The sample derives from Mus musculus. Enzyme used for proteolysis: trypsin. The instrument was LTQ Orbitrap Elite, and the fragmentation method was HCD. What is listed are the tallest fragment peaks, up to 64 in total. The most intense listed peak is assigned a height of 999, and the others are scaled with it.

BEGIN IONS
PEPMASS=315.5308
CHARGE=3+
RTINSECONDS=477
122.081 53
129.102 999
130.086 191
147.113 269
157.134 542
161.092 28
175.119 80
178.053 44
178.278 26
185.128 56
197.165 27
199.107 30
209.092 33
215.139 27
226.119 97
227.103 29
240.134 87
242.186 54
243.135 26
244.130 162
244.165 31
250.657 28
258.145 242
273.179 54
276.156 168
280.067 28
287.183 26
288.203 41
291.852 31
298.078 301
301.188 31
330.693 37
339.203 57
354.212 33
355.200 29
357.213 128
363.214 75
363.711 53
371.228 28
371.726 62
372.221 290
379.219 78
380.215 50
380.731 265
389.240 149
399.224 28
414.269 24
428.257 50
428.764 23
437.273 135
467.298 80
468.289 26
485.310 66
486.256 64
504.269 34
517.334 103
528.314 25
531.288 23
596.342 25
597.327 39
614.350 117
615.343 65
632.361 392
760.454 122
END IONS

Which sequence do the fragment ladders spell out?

The 3+ precursor at m/z 315.5308 corresponds to a neutral mass of 943.571 Da.

y series from the C-terminal end, starting value H2O + H+ (19.018):
y1 147.113: +128.095 = K
y2 276.156: +129.043 = E
y3 389.240: +113.084 = L/I
y4 517.334: +128.094 = K
y5 632.361: +115.027 = D
y6 760.454: +128.093 = K
Difference between MH+ and the last y ion: 184.12 = a gap that could be A + L/I

Partial sequence: [184.12]KDKLEK. L stands for leucine or isoleucine, which have the same mass.

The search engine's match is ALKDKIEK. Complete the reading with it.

AL weighs 184.121, for the gap of 184.12.
Calculated mass 943.570 Da; observed 943.571 Da.

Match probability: 0.99
Peak labels: y1-H2O 129.102, y1-NH3 130.086, y1 147.113, a2 157.134, b2 185.128, int IE-CO 215.139, int LK 242.186, int IE 243.135, int KD 244.130, y4-NH3^2 250.657, y2-H2O 258.145, y2 276.156, y7^3 291.852, int LKD 357.213, y3-H2O 371.228, y6-H2O^2 371.726, y6-NH3^2 372.221, y6^2 380.731, y3 389.240, y7-NH3^2 428.764, y7^2 437.273, int LKDK 485.310, int DKIE 486.256, y4 517.334, y5-H2O 614.350, y5 632.361, y6 760.454